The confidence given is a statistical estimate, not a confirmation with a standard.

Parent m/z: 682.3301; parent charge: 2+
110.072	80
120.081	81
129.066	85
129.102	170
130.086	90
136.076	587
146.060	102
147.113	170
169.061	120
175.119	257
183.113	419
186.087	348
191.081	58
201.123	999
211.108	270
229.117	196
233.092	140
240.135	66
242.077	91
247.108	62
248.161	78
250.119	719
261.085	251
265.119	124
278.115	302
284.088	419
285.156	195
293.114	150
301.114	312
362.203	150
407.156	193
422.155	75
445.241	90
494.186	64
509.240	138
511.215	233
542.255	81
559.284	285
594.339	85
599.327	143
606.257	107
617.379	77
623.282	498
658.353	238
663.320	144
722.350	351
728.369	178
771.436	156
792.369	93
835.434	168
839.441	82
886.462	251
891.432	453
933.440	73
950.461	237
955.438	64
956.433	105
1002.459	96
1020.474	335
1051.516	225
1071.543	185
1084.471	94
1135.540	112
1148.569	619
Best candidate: EVGQDLVNM(ox)NTK - 0.99
Modifications: oxidation on M9
Elemental formula: C55H94N16O22S
Theoretical neutral mass: 1362.6449 Da
Explained intensity: 44%
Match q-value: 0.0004
Order not shown by the fragments: E1-V2, G3-Q4
Fragment annotation: a2 at 201.123 | y5 at 623.282 | y6 at 722.350 | int GQD at 301.114 | y5-CH4SO at 559.284 | b2-H2O at 211.108 | y8-CH4SO at 886.462 | y6-CH4SO at 658.353 | y8 at 950.461 | b5-H2O at 511.215 | b2 at 229.117 | int VGQ at 285.156 | y10-CH4SO at 1071.543 | y1-H2O at 129.102 | y1 at 147.113 | y7 at 835.434 | y7-CH4SO at 771.436 | y3 at 362.203 | y4 at 509.240 | y10 at 1135.540 | y5-NH3 at 606.257 | b9 at 1002.459 | y4-CH4SO at 445.241 | y1-NH3 at 130.086 | y2 at 248.161 | y8-NH3 at 933.440

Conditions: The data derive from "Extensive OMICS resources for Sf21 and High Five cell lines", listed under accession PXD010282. Species in the dataset: Spodoptera frugiperda and Trichoplusia ni. Conditions of this sample: strain: Sf21; material: cells; extract: tryptic peptides, high pH reversed-phase prefractionated; method: MaxQuant Andromeda peak list, HCD FTMS. The proteins underwent trypsin digestion. The software merged each recognised isotope cluster into one peak at charge 1.